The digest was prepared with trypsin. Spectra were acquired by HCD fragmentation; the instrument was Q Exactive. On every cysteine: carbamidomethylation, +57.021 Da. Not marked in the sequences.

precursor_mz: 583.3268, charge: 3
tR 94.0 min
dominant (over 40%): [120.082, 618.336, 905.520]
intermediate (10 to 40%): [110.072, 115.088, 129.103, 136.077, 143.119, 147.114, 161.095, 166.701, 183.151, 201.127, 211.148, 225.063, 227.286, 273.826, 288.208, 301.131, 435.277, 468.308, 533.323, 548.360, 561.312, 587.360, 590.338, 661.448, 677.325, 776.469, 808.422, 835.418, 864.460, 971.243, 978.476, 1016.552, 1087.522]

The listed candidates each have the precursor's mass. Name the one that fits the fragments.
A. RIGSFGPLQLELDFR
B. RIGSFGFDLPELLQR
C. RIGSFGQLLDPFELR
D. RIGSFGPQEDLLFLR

RIGSFGPQEDLLFLR, candidate D. Matched b and y fragment ions: 2 for A, 2 for B, 3 for C and 9 for D.

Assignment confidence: firm
Peak assignments: 120.082 is immonium F, 288.208 is y(2), 435.277 is y(3), 533.323 is a(5), 548.360 is y(4), 561.312 is b(5), 618.336 is b(6), 661.448 is y(5), 776.469 is y(6), 905.520 is y(7), 1016.552 is y(8)-NH3, 1087.522 is b(10)